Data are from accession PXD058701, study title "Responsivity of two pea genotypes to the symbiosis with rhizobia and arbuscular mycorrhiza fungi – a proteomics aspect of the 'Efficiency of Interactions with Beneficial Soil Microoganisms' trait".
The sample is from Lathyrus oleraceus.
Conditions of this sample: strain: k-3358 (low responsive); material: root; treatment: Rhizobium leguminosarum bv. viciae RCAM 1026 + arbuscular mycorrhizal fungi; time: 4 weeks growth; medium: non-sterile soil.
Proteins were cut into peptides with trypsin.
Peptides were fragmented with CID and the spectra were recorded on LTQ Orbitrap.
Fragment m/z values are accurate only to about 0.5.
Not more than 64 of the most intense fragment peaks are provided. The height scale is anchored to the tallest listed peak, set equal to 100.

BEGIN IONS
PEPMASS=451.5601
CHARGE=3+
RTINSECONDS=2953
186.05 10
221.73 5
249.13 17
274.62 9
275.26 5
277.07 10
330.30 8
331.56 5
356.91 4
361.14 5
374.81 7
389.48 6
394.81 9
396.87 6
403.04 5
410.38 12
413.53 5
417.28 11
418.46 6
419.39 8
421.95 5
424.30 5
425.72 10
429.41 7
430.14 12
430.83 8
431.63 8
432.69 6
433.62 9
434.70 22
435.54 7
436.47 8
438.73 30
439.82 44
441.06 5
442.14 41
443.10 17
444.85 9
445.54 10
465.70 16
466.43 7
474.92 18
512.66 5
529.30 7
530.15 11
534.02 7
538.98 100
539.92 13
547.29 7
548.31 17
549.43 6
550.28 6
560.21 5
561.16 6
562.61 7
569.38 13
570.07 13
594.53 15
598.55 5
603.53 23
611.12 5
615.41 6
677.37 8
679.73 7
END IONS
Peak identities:
| m/z | ion |
|---|---|
| 249.13 | a2 |
| 274.62 | y4^2+ |
| 277.07 | b2 |
| 374.81 | y6^2+ |
| 410.38 | y7^2+ |
| 417.28 | y3 |
| 474.92 | y8^2+ |
| 538.98 | y9^2+ |
| 548.31 | y4 |
| 549.43 | y4 13C |
| 603.53 | y10^2+ |
| 677.37 | y5 |
Peptide matches: {"FEKEAAEMNKR": "99%"}
PTMs: none | Formula: C57H93N17O19S | Precursor error: +2.2 ppm | Explained intensity: 32% | Bonds covered: 8 of 10